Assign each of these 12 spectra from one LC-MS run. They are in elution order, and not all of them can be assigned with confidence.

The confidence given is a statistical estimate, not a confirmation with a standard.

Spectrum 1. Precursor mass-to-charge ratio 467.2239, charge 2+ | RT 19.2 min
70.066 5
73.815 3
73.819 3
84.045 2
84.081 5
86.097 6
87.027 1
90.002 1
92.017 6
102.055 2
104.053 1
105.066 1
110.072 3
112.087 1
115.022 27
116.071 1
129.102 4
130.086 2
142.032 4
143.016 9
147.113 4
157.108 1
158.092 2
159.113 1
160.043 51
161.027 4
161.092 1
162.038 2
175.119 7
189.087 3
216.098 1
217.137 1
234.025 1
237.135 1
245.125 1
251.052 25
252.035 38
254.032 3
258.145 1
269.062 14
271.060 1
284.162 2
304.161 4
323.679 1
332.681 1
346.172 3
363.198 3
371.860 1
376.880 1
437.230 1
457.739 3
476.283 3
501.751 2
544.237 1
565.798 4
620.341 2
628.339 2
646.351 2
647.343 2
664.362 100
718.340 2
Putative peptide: no confident match

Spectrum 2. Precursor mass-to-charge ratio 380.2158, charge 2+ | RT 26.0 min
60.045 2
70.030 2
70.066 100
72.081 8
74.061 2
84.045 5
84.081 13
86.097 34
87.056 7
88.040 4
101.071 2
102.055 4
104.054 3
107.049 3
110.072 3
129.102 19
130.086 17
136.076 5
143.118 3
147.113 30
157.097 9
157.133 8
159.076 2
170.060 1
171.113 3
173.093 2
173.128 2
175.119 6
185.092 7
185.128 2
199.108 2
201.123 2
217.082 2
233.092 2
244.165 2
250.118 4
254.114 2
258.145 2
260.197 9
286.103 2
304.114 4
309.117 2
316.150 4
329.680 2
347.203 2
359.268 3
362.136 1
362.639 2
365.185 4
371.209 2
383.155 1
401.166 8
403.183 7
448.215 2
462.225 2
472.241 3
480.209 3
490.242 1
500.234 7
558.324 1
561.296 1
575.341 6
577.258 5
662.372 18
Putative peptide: no reliable match

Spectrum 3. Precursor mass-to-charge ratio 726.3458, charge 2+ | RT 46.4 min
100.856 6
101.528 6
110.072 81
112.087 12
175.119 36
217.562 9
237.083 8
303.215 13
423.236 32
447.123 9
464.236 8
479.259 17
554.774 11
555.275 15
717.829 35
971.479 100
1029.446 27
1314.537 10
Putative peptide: no reliable match

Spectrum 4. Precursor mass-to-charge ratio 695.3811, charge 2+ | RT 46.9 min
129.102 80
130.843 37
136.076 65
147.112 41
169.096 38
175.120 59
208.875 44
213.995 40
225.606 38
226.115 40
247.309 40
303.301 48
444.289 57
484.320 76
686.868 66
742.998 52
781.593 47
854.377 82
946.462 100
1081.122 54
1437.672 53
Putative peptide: unknown

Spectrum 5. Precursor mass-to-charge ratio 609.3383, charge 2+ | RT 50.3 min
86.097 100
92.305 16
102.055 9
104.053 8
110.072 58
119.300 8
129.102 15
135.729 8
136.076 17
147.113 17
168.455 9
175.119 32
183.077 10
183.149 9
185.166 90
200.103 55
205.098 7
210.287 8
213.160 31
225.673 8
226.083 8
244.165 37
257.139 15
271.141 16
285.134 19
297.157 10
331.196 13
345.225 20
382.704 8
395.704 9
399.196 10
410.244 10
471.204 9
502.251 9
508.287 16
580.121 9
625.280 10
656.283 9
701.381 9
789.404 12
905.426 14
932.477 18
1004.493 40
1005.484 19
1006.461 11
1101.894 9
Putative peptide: no confident match

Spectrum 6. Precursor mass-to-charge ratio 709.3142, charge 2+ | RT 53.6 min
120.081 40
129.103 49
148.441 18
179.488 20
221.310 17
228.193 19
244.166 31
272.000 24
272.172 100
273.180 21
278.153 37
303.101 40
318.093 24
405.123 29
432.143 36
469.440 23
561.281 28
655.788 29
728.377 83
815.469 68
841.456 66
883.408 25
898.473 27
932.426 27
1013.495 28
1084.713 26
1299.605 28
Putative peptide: no peptide assigned

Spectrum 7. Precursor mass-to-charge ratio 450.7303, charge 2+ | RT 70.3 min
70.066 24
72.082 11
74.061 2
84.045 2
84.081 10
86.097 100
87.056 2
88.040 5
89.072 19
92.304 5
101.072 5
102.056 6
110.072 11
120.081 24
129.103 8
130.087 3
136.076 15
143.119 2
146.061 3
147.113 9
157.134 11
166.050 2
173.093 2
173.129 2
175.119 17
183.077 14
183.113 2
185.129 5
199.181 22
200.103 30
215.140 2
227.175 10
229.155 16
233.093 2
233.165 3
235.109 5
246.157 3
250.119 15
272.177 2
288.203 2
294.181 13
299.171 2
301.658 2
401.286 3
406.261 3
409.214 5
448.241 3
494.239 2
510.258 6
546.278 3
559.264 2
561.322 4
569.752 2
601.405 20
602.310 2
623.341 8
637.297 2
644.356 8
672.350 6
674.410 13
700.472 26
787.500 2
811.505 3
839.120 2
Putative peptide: NYLTDFK (85%) or none of these (15%)
Molecular formula: C42H61N9O13
Fragment annotation:
* 74.061 = immonium T
* 84.081 = immonium K-NH3
* 86.097 = immonium L/I
* 87.056 = a1
* 88.040 = immonium D
* 120.081 = immonium F
* 129.103 = y1-H2O
* 130.087 = y1-NH3
* 136.076 = immonium Y
* 147.113 = y1
* 250.119 = a2
* 294.181 = y2
* 409.214 = y3
* 510.258 = y4
* 623.341 = y5

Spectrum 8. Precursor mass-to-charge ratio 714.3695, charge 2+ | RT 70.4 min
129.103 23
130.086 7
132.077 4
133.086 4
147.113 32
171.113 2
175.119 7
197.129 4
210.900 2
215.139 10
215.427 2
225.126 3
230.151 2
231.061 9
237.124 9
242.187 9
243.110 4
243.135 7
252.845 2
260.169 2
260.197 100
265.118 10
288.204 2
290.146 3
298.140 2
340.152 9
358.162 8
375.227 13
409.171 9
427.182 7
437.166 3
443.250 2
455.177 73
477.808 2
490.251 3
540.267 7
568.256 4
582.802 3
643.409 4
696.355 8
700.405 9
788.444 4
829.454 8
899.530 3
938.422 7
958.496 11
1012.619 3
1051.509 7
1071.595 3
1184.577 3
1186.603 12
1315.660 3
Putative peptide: no peptide assigned

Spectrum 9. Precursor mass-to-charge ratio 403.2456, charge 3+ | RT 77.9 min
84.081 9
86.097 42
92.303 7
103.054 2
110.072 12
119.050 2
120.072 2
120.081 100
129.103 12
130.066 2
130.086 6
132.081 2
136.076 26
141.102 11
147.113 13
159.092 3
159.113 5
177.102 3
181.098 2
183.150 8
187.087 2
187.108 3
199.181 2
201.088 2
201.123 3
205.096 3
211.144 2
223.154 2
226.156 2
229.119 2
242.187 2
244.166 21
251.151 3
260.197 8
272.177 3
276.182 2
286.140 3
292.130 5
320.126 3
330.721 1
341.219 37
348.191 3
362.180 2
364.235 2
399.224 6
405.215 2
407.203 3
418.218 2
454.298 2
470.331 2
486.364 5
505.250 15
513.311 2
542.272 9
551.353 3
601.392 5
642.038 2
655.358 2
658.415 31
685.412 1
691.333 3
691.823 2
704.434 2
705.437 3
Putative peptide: unidentified

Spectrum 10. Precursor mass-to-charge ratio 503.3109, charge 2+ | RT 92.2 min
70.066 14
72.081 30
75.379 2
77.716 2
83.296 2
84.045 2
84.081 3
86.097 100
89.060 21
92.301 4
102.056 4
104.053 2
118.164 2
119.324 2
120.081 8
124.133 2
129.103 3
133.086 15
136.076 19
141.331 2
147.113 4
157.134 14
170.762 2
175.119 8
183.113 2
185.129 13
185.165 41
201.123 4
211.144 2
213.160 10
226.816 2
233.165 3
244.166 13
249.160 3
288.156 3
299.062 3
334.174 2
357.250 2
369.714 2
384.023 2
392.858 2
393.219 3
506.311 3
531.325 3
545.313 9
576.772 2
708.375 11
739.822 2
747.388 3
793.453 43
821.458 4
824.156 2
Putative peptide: no reliable match

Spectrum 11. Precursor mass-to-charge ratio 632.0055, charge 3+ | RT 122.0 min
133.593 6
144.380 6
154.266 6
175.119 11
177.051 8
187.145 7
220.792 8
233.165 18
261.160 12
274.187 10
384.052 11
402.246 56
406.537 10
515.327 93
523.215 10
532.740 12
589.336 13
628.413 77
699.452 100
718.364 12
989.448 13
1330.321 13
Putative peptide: no confident match
Part of the spectrum fits: FLSQIESDC[Carbamidomethyl]LALLQVR (3+, m/z 631.34): y1 175.119, b2 261.160, y2 274.187, y3 402.246, y4 515.327, b5 589.336, y5 628.413, y6 699.452

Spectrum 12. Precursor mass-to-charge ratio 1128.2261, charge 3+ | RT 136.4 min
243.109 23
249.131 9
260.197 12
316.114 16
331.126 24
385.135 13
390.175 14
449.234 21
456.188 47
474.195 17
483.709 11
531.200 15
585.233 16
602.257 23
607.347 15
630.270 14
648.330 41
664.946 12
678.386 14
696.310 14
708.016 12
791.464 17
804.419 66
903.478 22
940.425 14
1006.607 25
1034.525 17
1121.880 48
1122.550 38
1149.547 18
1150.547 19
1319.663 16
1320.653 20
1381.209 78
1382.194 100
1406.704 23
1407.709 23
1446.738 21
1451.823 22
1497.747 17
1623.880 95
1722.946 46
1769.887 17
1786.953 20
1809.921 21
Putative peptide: no peptide assigned

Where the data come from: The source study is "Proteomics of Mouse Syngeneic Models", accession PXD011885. Taxonomy: Mus musculus. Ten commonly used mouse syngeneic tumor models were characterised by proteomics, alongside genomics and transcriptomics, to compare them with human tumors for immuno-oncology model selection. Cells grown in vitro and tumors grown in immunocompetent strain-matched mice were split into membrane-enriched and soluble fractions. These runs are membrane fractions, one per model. Recorded for this sample: strain: MC38; tumor type: colorectal cancer; extract: membrane-enriched fraction. Proteins were proteolysed with trypsin. Acquired on Q Exactive with HCD.